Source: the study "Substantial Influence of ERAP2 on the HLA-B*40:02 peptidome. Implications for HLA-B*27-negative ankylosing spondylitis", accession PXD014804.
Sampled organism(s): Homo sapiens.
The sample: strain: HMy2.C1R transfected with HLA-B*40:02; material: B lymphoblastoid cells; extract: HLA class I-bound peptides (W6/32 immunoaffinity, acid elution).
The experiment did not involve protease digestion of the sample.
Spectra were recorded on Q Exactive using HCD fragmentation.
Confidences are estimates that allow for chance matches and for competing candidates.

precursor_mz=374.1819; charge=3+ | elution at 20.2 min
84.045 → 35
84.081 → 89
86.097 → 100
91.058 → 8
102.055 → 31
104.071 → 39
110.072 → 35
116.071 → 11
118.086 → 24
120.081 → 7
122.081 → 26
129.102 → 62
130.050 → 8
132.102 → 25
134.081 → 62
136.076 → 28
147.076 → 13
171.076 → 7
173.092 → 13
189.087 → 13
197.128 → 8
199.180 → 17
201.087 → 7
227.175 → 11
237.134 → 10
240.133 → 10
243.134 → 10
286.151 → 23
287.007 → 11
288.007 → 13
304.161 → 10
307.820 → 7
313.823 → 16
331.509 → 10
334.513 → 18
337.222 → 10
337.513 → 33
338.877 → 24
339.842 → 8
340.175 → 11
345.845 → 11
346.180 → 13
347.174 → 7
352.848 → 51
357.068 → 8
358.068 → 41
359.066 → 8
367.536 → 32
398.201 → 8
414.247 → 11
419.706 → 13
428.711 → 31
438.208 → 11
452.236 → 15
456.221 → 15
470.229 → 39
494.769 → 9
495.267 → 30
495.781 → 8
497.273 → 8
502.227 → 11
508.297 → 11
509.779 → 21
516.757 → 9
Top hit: REKPSEEM(+15.99)V
Conf.: 0.90
Modifications: oxidation on M8
Formula: C45H77N13O18S
Monoisotopic mass: 1119.5230 Da
Precursor mass error: +0.8 ppm
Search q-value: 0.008
Protein match: Integrator complex subunit 3 (INTS3, Q68E01)
Protein positions: 850-858
Organism: Homo sapiens
Observed mass: 1119.524 Da
Fragment matches:
84.045 → 35 = Imm-E-H2O
84.081 → 89 = Imm-K-NH3
86.097 → 100 = ?
91.058 → 8 = ?
102.055 → 31 = Imm-E
104.071 → 39 = ?
110.072 → 35 = ?
116.071 → 11 = ?
118.086 → 24 = y1
120.081 → 7 = ?
122.081 → 26 = ?
129.102 → 62 = ?
130.050 → 8 = ?
132.102 → 25 = ?
134.081 → 62 = ?
136.076 → 28 = ?
147.076 → 13 = ?
171.076 → 7 = ?
173.092 → 13 = ?
189.087 → 13 = ?
197.128 → 8 = ?
199.180 → 17 = ?
201.087 → 7 = ?
227.175 → 11 = ?
237.134 → 10 = ?
240.133 → 10 = ?
243.134 → 10 = ?
286.151 → 23 = b2
287.007 → 11 = ?
288.007 → 13 = ?
304.161 → 10 = ?
307.820 → 7 = ?
313.823 → 16 = ?
331.509 → 10 = ?
334.513 → 18 = ?
337.222 → 10 = ?
337.513 → 33 = ?
338.877 → 24 = ?
339.842 → 8 = ?
340.175 → 11 = ?
345.845 → 11 = ?
346.180 → 13 = ?
347.174 → 7 = ?
352.848 → 51 = parent-CH4SO³⁺
357.068 → 8 = ?
358.068 → 41 = ?
359.066 → 8 = ?
367.536 → 32 = ?
398.201 → 8 = ?
414.247 → 11 = b3
419.706 → 13 = b7-H2O²⁺
428.711 → 31 = b7²⁺
438.208 → 11 = ?
452.236 → 15 = ?
456.221 → 15 = ?
470.229 → 39 = ?
494.769 → 9 = ?
495.267 → 30 = ?
495.781 → 8 = ?
497.273 → 8 = ?
502.227 → 11 = b8²⁺
508.297 → 11 = ?
509.779 → 21 = ?
516.757 → 9 = ?